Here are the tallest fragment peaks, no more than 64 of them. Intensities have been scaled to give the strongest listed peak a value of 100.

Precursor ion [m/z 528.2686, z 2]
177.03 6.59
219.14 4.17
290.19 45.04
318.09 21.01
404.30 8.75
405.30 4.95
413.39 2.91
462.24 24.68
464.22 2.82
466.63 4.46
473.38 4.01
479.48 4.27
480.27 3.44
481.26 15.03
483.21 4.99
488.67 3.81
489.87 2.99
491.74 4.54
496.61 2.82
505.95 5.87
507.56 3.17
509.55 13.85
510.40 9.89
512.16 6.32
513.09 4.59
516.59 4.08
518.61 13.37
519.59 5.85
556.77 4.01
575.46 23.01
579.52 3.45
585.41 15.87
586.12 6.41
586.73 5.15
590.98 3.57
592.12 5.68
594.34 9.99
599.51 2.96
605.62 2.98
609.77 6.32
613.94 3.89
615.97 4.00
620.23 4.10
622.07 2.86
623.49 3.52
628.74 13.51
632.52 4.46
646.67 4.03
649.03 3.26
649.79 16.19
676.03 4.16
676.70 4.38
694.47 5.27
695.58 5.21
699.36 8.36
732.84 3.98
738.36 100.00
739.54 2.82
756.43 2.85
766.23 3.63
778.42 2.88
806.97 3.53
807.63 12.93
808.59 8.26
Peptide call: [Carbamidomethyl]-FLYLGDDR, 70%; another sequence or form, 30%
Neutral mass: 1054.523 Da
Fragment assignments: a1 = 177.03; y2 or a2 = 290.19; b2 = 318.09; y4 = 462.24; b3 = 481.26; y5 = 575.46; b4 = 594.34; y6 = 738.36; y6 M+1 = 739.54

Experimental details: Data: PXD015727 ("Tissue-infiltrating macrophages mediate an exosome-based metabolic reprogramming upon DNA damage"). Sampled organism(s): Mus musculus. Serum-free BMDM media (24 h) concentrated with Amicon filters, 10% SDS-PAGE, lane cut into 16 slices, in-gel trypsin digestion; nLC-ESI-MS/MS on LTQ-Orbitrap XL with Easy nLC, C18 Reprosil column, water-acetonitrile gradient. For digestion, trypsin was used. MS2 resolution: low (0.5 m/z tolerance).